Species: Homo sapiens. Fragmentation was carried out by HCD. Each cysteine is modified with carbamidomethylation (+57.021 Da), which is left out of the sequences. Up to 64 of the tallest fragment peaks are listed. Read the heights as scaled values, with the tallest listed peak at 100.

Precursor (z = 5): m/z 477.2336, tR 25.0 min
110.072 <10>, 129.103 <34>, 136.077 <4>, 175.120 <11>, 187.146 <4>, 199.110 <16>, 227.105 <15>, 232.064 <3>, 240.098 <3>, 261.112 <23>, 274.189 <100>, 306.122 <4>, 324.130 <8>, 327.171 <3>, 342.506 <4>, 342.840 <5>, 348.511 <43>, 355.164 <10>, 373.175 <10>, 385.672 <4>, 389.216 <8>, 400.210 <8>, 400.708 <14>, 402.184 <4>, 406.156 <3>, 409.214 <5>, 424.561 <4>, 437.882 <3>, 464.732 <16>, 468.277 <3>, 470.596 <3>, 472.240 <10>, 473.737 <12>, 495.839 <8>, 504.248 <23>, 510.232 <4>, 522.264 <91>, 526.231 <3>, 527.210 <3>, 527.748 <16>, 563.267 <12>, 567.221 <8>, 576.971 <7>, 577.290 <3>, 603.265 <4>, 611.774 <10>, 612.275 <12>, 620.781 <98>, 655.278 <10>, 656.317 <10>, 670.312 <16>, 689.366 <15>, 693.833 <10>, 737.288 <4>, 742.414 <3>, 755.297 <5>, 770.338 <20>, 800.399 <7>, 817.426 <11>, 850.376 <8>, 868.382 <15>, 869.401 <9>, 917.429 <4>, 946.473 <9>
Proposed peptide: GEHQDSTLKEDVPEQGKDDVR (prob. 99%)
Modifications: none
Elemental formula: C97H156N30O40
Theoretical neutral mass: 2381.1095 Da
Mass error: +9.3 ppm
Share of listed intensity explained: 77%
Bond coverage: 16 of 20
Precursor neutral mass: 2381.132 Da
Peak labels:
110.072 <10> = H immonium, 129.103 <34> = ?, 136.077 <4> = ?, 175.120 <11> = y1, 187.146 <4> = ?, 199.110 <16> = internal-PE-CO, 227.105 <15> = internal-PE, 232.064 <3> = ?, 240.098 <3> = ?, 261.112 <23> = ?, 274.189 <100> = y2, 306.122 <4> = b3-H2O, 324.130 <8> = b3, 327.171 <3> = ?, 342.506 <4> = ?, 342.840 <5> = ?, 348.511 <43> = y9^3+, 355.164 <10> = internal-PEQ, 373.175 <10> = internal-KED, 385.672 <4> = ?, 389.216 <8> = y3, 400.210 <8> = y7-H2O^2+, 400.708 <14> = y7-NH3^2+, 402.184 <4> = ?, 406.156 <3> = ?, 409.214 <5> = y7^2+, 424.561 <4> = ?, 437.882 <3> = ?, 464.732 <16> = y8-H2O^2+, 468.277 <3> = ?, 470.596 <3> = ?, 472.240 <10> = internal-KEDV, 473.737 <12> = y8^2+, 495.839 <8> = ?, 504.248 <23> = y4, 510.232 <4> = ?, 522.264 <91> = y9^2+, 526.231 <3> = ?, 527.210 <3> = ?, 527.748 <16> = ?, 563.267 <12> = b10^2+, 567.221 <8> = b5, 576.971 <7> = y15^3+, 577.290 <3> = ?, 603.265 <4> = ?, 611.774 <10> = b11-H2O^2+, 612.275 <12> = b11-NH3^2+, 620.781 <98> = b11^2+, 655.278 <10> = ?, 656.317 <10> = ?, 670.312 <16> = b12^2+, 689.366 <15> = y6, 693.833 <10> = y12^2+, 737.288 <4> = b7-H2O, 742.414 <3> = ?, 755.297 <5> = b7, 770.338 <20> = ?, 800.399 <7> = y7-NH3, 817.426 <11> = y7, 850.376 <8> = b8-H2O, 868.382 <15> = b8, 869.401 <9> = ?, 917.429 <4> = ?, 946.473 <9> = y8